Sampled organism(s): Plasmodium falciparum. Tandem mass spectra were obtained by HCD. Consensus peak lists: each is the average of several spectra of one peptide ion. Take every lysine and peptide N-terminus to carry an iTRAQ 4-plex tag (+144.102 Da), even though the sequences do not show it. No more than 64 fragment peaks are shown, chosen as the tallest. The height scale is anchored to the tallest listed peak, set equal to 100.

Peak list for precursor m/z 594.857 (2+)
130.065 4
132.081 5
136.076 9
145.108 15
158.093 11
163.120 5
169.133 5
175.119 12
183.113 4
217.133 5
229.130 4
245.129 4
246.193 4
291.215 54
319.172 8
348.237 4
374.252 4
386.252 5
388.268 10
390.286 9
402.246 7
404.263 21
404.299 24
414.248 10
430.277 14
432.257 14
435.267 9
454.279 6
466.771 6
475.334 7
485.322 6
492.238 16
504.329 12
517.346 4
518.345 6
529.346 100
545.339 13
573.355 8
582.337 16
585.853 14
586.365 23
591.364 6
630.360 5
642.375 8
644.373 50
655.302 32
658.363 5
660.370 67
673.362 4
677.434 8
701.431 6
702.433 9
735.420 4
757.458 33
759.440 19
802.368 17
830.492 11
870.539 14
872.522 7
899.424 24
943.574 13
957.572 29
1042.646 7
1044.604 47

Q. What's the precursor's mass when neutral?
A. Neutral mass = 2 × (m/z − 1.00728) = 1187.699 Da.

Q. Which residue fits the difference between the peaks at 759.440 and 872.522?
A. The difference is 113.082, which corresponds to leucine or isoleucine (L/I), residue mass 113.084.

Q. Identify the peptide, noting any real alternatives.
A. SSLLDVLAAR
Estimated confidence: confident

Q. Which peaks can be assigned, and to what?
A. 145.11: intact tag, 158.09: y1-NH3, 175.12: y1, 229.13: y2-NH3, 319.17: b2, 404.26: a3, 414.25: b3-H2O, 430.28: y4, 432.26: b3, 517.35: a4, 529.35: y5, 545.34: b4, 585.85: precursor-H2O++, 644.37: y6, 660.37: b5, 757.46: y7, 759.44: b6, 870.54: y8, 872.52: b7, 957.57: y9

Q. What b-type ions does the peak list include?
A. b2, b3, b4, b5, b6 and b7.

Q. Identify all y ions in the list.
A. y1, y4, y5, y6, y7, y8 and y9.

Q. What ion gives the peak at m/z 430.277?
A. The ion y4 gives the peak at m/z 430.277; it corresponds to the last 4 residues (LAAR), charge 1+.